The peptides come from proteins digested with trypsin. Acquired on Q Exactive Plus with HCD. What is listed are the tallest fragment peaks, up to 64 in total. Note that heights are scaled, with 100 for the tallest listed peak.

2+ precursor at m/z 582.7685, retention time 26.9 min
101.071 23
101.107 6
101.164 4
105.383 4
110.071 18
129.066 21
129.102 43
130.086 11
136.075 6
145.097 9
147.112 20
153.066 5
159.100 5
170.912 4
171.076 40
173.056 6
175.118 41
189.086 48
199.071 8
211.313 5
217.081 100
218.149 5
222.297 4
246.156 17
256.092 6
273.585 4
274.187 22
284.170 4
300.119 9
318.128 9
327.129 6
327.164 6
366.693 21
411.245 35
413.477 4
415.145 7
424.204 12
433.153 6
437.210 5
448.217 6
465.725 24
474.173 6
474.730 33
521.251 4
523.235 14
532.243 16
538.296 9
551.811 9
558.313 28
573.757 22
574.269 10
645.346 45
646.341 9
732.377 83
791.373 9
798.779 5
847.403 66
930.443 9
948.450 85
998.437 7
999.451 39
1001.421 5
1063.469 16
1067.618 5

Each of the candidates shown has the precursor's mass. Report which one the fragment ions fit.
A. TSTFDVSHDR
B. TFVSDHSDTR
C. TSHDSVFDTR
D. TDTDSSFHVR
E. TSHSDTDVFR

Chosen: D (TDTDSSFHVR).

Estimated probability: 0.99
Assigned peaks: 217.081 (b2) | 948.450 (y8) | 732.377 (y6) | 847.403 (y7) | 189.086 (a2) | 645.346 (y5) | 175.118 (y1) | 411.245 (y3) | 474.730 (y8²⁺) | 558.313 (y4) | 465.725 (y8-H2O²⁺) | 274.187 (y2) | 573.757 (p-H2O²⁺) | 366.693 (y6²⁺) | 110.071 (Imm-H) | 1063.469 (y9) | 532.243 (y9²⁺) | 523.235 (y9-H2O²⁺) | 424.204 (y7²⁺) | 318.128 (b3) | 930.443 (y8-H2O) | 300.119 (b3-H2O) | 199.071 (b2-H2O) | 415.145 (b4-H2O) | 433.153 (b4)